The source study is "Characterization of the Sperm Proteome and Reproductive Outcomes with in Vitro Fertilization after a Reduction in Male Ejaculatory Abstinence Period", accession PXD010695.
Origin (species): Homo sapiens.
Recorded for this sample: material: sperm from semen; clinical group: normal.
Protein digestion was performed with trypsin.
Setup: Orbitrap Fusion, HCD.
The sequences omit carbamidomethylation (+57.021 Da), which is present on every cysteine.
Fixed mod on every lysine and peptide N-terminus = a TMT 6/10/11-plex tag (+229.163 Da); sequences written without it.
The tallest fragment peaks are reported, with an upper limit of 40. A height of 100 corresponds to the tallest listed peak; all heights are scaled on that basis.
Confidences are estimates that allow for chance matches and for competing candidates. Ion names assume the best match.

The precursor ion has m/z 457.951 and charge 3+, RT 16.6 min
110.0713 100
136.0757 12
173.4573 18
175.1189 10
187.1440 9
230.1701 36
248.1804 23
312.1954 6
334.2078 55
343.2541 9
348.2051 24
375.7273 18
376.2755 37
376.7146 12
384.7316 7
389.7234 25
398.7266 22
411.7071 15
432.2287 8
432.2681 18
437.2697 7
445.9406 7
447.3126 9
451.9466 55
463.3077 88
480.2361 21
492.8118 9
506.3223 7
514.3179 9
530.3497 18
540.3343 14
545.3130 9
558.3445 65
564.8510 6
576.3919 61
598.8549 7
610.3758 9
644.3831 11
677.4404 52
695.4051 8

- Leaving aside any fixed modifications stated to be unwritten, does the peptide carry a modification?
  No, none.

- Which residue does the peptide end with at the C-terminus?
  Lysine, i.e. K.

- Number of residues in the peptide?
  8 residues long.

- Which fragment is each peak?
  110.0713  immonium H
230.1701  intact tag
343.2541  b1
348.2051  b4++
376.2755  y1
389.7234  b5-H2O++
398.7266  b5++
451.9466  precursor-H2O+++
463.3077  y2
530.3497  a3
540.3343  b3-H2O
558.3445  b3
576.3919  y3
677.4404  y4
695.4051  b4

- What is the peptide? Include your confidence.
  INTHTLSK
Confidence in the match: 0.99
Runners-up: -

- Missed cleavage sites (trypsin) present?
  No.